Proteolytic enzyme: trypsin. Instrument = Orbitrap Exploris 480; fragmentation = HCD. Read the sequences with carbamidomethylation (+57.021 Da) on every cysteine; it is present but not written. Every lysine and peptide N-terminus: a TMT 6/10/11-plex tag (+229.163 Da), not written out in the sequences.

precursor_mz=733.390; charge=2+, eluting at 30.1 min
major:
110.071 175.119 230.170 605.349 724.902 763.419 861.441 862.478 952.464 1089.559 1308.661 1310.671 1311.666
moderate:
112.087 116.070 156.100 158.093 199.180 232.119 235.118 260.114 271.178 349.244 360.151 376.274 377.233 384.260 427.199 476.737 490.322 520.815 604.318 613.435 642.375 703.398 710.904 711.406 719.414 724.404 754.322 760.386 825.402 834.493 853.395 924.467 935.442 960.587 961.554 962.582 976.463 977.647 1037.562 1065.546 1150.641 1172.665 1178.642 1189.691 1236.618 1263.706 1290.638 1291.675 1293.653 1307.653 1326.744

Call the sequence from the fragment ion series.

The precursor at m/z 733.390, charge 2+, has a neutral mass of 1464.765 Da.

Reading from the C-terminal end, the y series starts at water plus a proton (19.018):
y1 175.119: +156.101 = R
y ion 760.386: +585.267 = residues not identified by this step
y ion 861.441: +101.055 = T
y ion 976.463: +115.022 = D
y ion 1089.559: +113.096 = L/I
Remaining mass between the last y ion and MH+: 376.21 = F with the terminal +229.16

Take a proton (1.007) as the start and read the b series from the N-terminus:
b1 377.233: +376.226 = F with the terminal +229.16
b2 490.322: +113.089 = L/I
b3 605.349: +115.027 = D
b5 763.419: +158.070 = tentatively A + S, or G + T, order unknown
b6 862.478: +99.059 = V
b7 961.554: +99.076 = V
b ion 1291.675: +330.121 = residues not identified by this step
From the end of the b ladder to the whole peptide (MH+, less water): 156.09 = R

From b 763.419, y 760.386 and the neutral mass: 57.02 = G

Sequence with mass gaps: FLDTGVV[gap 330.121]R. L stands for leucine or isoleucine, which have the same mass.

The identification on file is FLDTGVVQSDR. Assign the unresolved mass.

Gap 330.121 -> QSD (330.118)
Peptide mass: 1464.778 Da (calculated).

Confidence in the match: 90%
Explained peaks:
y1: 175.119
y7: 760.386
y8: 861.441
y9: 976.463
y10: 1089.559
b1: 377.233
b2: 490.322
b3: 605.349
b5: 763.419
b6: 862.478
b7: 961.554
b10: 1291.675
y1-NH3: 158.093
y3-NH3: 360.151
a1: 349.244
a6: 834.493
Imm-R-NH3: 112.087
cleaved tag: 230.170